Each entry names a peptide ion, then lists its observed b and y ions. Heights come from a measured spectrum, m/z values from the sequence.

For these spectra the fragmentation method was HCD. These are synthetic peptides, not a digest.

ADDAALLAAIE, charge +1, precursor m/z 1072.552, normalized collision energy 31
302.098 150 b3
373.135 440 b4
444.173 639 b5
557.257 999 b6
670.341 569 b7
741.378 629 b8
812.415 250 b9

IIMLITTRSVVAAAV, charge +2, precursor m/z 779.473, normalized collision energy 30
118.086 180 y1
189.123 689 y2
227.175 999 b2
260.160 160 y3
331.198 110 y4
358.216 859 b3
471.300 589 b4
471.794 170 b8^2
515.310 270 b9^2
564.844 130 b10^2
584.384 110 b5
614.378 440 b11^2
649.897 230 b12^2
873.515 140 y9
942.581 200 b8
974.563 470 y10
1029.613 240 b9
1087.647 460 y11
1128.681 689 b10
1200.731 240 y12
1227.749 639 b11
1298.786 410 b12
1331.771 450 y13
1369.824 320 b13

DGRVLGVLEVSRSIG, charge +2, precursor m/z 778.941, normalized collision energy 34
173.056 10 b2
189.123 30 y2
329.157 90 b3
428.225 20 b4
432.257 20 y4
470.267 20 b9^2
519.289 30 y5
541.309 30 b5
598.331 10 b6
618.357 90 y6
641.367 110 b12^2
684.883 60 b13^2
692.917 20 y13^2
697.399 60 b7
721.428 999 y14^2
741.425 50 b14^2
747.400 50 y7
810.483 40 b8
860.484 100 y8
939.526 120 b9
959.552 30 y9
1016.573 150 y10
1038.594 40 b10
1125.626 10 b11
1129.658 90 y11
1228.726 80 y12

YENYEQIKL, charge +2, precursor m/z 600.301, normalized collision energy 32
132.102 60 y1
260.197 689 y2
293.113 809 b2
373.281 160 y3
407.156 519 b3
501.340 150 y4
570.219 60 b4
630.382 280 y5
699.262 60 b5
793.445 310 y6
827.321 60 b6
907.488 999 y7
940.405 30 b7
1036.531 350 y8

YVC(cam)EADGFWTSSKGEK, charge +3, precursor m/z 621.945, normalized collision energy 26
147.113 20 y1
263.139 170 b2
333.177 20 y3
368.695 20 y7^2
423.170 40 b3
461.735 40 y8^2
563.780 40 y10^2
635.336 60 y6
656.812 90 y12^2
721.333 140 y13^2
736.384 100 y7
801.349 999 y14^2
850.883 100 y15^2
922.463 90 y8
942.366 20 b8
1069.531 10 y9
1126.553 40 y10
1241.580 30 y11
1312.617 30 y12

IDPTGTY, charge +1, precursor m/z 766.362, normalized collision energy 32
182.081 90 y1
229.118 60 b2
283.129 70 y2
340.150 60 y3
427.219 30 b4
441.198 60 y4
484.240 90 b5
538.251 999 y5
585.288 140 b6
653.278 90 y6

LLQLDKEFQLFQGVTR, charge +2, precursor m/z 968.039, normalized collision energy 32
175.119 180 y1
227.175 410 b2
276.167 150 y2
355.234 999 b3
375.235 60 y3
432.257 330 y4
468.318 110 b4
560.315 310 y5
583.345 130 b5
676.870 200 y11^2
707.383 519 y6
711.440 40 b6
734.383 90 y12^2
790.925 190 y13^2
820.468 480 y7
830.459 20 b14^2
840.483 230 b7
854.954 200 y14^2
911.497 170 y15^2
948.526 490 y8
987.551 80 b8
1095.595 909 y9
1115.609 50 b9
1224.637 879 y10
1228.694 50 b10
1352.732 509 y11
1467.759 619 y12
1580.843 340 y13
1659.911 10 b14
1708.902 80 y14

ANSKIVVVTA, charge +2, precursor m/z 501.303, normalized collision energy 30
186.087 60 b2
191.103 999 y2
273.119 10 b3
290.171 50 y3
356.721 50 b7^2
401.214 40 b4
406.255 20 b8^2
456.779 120 b9^2
514.298 90 b5
613.367 320 b6
712.435 629 b7
811.504 350 b8

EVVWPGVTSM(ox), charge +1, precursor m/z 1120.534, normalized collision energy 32
166.053 100 y1
229.118 210 b2
253.085 100 y2
328.187 200 b3
354.133 170 y3
453.201 20 y4
510.223 30 y5
514.266 90 b4
607.276 999 y6
611.319 30 b5
668.340 20 b6
767.409 20 b7
793.355 140 y7

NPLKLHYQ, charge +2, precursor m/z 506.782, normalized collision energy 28
147.076 282 y1
212.103 111 b2
310.140 383 y2
325.187 151 b3
401.235 91 y6^2
433.748 81 b7^2
447.199 182 y3
449.761 999 y7^2
453.282 30 b4
560.283 272 y4
566.366 50 b5
688.378 394 y5
703.425 151 b6
801.462 222 y6
866.488 101 b7
898.515 91 y7

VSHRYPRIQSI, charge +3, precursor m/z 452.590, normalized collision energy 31
110.071 30 H immonium
132.102 110 y1
187.108 40 b2
219.134 80 y2
240.638 10 b4^2
347.193 20 y3
448.746 110 b7^2
480.268 30 b4
505.288 50 b8^2
516.801 30 y8^2
569.317 240 b9^2
585.331 290 y9^2
612.833 140 b10^2
616.378 10 y5
628.847 999 y10^2
643.331 10 b5
713.430 70 y6
876.494 40 y7

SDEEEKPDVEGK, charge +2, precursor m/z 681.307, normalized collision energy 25
147.113 60 y1
203.066 180 b2
204.134 719 y2
332.109 210 b3
333.177 180 y3
386.714 20 y7^2
432.245 350 y4
451.235 40 y8^2
461.151 220 b4
515.756 150 y9^2
547.272 30 y5
580.278 999 y10^2
590.194 340 b5
637.791 170 y11^2
644.325 799 y6
718.289 70 b6
772.420 390 y7
901.463 350 y8
930.369 310 b8
1029.437 160 b9
1030.505 180 y9
1158.480 490 b10
1215.501 110 b11

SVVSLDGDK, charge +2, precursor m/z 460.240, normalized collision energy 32
147.113 70 y1
187.108 589 b2
262.140 60 y2
286.176 40 b3
319.161 340 y3
367.190 10 y7^2
434.188 210 y4
547.272 190 y5
634.304 669 y6
733.373 999 y7

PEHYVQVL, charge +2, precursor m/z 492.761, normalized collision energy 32
132.102 490 y1
227.103 20 b2
231.170 280 y2
264.116 50 b4^2
313.650 180 b5^2
359.229 10 y3
364.162 460 b3
377.680 739 b6^2
427.214 40 b7^2
527.225 699 b4
626.293 999 b5
754.352 989 b6
853.420 140 b7